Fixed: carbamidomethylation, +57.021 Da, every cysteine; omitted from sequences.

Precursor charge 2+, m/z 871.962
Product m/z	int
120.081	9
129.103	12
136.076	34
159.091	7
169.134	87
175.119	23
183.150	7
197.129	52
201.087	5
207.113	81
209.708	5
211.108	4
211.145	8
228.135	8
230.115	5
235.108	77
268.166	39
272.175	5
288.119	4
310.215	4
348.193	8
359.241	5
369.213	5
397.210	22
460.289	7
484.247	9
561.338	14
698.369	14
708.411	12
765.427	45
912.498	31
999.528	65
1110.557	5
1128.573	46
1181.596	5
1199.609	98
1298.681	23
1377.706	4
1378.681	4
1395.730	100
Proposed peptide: AYLPVAESFGFTTALR [confident, 99%]
Chemical formula: C82H123N19O23
Calculated mass: 1741.9039 Da
Intensity explained: 93%
Source protein: Elongation factor 2, putative (BN1205_043820, B6KID3)
Protein positions: 760-775
Measured neutral mass: 1741.909 Da
Residues whose order the peaks leave open: A1-Y2, A14-L15
Assigned peaks:
* 120.081 = immonium F
* 136.076 = immonium Y
* 169.134 = int PV-CO
* 175.119 = y1
* 183.150 = int LP-CO
* 197.129 = int PV
* 201.087 = int AE
* 207.113 = a2
* 211.145 = int LP
* 235.108 = b2
* 268.166 = int PVA
* 288.119 = int AES
* 310.215 = int LPV
* 348.193 = b3
* 359.241 = y3
* 397.210 = int PVAE
* 460.289 = y4
* 561.338 = y5
* 698.369 = y13 2+
* 708.411 = y6
* 765.427 = y7
* 912.498 = y8
* 999.528 = y9
* 1110.557 = y10-H2O
* 1128.573 = y10
* 1181.596 = y11-H2O
* 1199.609 = y11
* 1298.681 = y12
* 1395.730 = y13

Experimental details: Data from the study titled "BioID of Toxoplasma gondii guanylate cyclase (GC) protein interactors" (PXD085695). The sample derives from Toxoplasma gondii RH. Experimental condition: strain: RH; material: tachyzoites (purified from human foreskin fibroblasts); treatment: biotin 160 µM; time: 18 h; medium: D10 medium on human foreskin fibroblasts; extract: streptavidin pull-down of biotinylated proteins, on-bead trypsin digest. The digestion used trypsin. Acquisition instrument: Q Exactive.